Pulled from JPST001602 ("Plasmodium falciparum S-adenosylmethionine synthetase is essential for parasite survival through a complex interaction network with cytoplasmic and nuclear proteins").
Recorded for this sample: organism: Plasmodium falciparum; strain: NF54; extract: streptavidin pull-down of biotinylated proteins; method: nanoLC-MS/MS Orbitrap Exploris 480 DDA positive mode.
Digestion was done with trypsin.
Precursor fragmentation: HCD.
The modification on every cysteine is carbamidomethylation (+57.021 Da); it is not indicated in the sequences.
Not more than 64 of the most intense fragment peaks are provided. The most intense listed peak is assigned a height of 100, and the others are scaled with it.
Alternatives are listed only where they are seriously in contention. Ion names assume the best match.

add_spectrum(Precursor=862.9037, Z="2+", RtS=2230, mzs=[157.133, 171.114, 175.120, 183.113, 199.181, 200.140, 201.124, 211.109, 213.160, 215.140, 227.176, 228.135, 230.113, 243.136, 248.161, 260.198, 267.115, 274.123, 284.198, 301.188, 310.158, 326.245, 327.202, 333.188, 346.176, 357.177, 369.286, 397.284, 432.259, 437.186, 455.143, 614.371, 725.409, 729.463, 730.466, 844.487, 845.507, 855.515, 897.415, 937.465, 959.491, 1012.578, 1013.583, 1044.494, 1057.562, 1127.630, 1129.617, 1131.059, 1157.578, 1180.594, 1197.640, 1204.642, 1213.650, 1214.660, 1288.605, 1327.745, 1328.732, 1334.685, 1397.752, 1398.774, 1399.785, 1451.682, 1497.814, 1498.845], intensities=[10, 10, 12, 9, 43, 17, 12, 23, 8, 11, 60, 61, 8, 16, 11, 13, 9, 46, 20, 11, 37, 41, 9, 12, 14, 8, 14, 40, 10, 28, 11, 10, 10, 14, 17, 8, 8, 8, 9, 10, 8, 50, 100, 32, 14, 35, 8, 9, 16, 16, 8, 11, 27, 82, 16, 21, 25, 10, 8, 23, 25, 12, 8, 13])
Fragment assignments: y2 (248.16), y7 (897.42), y8 (1044.49), y9 (1157.58), y10 (1288.61), y11 (1451.68), b2 (274.12), b3 (437.19)
Call: LCYMIFEEDYITK (confidence 90%)
PTMs: only the fixed ones
Chemical formula: C79H117N15O24S2
Monoisotopic mass: 1723.7837 Da
Error: +5.3 ppm
Explained intensity: 13%
Bond coverage: 6 of 12
Precursor neutral mass: 1723.793 Da